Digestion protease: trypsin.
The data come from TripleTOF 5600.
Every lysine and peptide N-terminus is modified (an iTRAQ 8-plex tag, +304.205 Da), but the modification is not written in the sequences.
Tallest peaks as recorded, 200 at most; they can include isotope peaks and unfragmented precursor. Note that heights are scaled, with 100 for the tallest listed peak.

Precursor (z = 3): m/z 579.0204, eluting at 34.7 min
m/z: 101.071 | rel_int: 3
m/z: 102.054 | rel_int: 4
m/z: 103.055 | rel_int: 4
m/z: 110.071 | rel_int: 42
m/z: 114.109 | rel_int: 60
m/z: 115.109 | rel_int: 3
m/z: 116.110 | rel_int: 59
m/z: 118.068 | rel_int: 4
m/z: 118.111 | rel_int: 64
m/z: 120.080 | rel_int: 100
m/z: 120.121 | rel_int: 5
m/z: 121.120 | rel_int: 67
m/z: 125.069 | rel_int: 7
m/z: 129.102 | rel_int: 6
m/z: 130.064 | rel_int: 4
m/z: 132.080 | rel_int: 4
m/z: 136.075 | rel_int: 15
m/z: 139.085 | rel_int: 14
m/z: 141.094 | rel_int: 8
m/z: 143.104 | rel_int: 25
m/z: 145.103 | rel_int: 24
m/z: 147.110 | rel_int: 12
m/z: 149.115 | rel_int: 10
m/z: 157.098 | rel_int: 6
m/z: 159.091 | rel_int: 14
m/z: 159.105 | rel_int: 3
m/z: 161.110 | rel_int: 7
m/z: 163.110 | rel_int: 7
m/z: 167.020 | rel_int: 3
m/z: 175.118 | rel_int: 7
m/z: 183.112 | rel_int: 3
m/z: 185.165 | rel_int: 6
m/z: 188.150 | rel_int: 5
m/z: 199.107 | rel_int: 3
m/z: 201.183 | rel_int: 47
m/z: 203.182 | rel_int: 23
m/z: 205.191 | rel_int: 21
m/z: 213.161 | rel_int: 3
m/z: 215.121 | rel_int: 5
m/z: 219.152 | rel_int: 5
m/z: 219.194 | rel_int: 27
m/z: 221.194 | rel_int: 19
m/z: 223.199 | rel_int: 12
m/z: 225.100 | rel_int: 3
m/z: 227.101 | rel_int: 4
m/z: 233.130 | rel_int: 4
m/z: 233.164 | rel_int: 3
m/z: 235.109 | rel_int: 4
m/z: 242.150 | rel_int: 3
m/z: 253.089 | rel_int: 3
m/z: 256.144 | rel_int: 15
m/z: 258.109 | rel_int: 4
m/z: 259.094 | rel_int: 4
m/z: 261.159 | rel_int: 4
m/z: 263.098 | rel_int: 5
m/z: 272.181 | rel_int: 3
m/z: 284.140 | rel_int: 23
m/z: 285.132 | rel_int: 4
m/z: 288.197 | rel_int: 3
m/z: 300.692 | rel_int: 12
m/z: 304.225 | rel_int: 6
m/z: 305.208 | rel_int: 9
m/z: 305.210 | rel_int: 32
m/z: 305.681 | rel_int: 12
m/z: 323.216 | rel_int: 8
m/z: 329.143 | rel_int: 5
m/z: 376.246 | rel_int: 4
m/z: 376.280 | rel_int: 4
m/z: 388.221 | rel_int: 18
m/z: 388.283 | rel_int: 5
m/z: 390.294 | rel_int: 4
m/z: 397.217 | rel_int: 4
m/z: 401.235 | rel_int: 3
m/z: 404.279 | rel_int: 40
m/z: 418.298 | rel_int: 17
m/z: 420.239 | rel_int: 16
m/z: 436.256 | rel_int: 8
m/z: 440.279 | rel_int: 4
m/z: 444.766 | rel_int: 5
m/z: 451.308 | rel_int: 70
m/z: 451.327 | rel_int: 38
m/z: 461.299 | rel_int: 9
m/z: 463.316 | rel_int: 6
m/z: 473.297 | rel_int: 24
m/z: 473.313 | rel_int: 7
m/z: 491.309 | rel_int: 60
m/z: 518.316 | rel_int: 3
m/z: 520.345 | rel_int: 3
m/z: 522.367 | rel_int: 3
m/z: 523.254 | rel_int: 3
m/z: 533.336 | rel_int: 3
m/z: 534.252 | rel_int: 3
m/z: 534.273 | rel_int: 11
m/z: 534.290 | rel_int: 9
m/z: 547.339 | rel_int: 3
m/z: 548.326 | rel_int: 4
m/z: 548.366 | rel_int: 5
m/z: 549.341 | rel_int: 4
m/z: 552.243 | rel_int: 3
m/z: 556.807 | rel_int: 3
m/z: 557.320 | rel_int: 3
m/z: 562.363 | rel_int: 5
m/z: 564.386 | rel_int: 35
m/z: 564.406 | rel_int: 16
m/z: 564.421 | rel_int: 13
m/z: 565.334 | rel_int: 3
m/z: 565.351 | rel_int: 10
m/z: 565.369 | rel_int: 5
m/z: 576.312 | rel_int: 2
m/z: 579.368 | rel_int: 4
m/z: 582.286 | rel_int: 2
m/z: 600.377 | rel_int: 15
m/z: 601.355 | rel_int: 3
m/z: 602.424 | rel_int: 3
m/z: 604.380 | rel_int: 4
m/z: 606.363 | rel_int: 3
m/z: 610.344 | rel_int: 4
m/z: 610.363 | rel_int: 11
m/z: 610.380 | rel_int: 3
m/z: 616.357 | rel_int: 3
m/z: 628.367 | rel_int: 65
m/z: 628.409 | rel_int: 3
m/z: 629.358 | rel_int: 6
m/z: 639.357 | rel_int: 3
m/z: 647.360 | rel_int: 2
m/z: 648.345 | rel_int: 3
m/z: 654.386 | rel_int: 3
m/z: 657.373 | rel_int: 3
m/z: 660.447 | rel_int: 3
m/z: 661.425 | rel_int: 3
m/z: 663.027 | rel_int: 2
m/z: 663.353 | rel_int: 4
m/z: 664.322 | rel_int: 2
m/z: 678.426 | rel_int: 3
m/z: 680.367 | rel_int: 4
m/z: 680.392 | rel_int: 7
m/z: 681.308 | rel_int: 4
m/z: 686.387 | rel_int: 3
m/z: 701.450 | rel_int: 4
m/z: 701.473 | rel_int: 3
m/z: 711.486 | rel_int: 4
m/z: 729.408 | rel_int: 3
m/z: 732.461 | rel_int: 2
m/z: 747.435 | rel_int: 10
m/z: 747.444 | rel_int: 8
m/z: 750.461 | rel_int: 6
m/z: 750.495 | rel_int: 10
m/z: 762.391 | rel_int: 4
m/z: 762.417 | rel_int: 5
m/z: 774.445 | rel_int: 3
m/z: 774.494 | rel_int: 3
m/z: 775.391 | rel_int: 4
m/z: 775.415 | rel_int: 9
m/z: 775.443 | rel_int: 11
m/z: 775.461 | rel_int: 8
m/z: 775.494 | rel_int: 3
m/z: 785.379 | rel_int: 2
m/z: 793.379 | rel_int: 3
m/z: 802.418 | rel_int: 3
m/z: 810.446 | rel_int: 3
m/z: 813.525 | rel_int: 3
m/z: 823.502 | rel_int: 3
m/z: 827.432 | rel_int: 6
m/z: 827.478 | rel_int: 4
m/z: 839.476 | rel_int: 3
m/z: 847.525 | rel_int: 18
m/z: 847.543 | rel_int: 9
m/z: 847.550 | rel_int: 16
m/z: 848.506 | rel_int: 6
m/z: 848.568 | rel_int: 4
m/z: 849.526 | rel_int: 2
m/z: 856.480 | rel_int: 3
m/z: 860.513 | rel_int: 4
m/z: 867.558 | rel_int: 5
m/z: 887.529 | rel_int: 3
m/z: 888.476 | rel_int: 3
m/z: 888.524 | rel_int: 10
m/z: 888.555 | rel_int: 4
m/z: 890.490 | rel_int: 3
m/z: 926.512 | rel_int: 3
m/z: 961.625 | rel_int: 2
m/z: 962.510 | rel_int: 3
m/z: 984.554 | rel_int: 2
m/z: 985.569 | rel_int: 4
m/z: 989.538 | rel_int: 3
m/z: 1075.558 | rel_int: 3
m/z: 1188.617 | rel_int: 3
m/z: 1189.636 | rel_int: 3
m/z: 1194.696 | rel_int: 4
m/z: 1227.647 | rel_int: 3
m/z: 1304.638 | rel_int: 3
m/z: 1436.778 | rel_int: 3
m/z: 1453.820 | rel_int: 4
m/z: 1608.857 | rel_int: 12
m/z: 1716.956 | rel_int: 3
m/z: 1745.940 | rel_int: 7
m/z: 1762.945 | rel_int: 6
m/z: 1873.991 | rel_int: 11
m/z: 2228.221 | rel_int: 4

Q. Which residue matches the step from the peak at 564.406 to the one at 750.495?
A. That is a gap of 186.089, so it matches tryptophan (W) (residue mass 186.079).

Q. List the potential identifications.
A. VSHFLPWIK (prob. 0.99)

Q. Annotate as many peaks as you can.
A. reporter (121.120); b3 (628.367); reporter (118.111); reporter (114.109); b2 (491.309); reporter (116.110); imm H (110.071); b1 (404.279); y1 (451.327); b2-18 (473.297); b4^2 (388.221); y2 (564.406); a3 (600.377); imm W (159.091); b3-18^2 (305.681); b3-18 (610.363); b4 (775.443); y3 (750.495); b5 (888.524); y4 (847.543); a4 (747.444); a2 (463.316); reporter (120.121); b5^2 (444.766); a1 (376.280); b6 (985.569); reporter (115.109)

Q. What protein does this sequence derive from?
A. Granzyme H (A7U4X1), residues 212 to 220; number of other genes with the same peptide: 1.

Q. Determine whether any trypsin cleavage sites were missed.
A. No, none.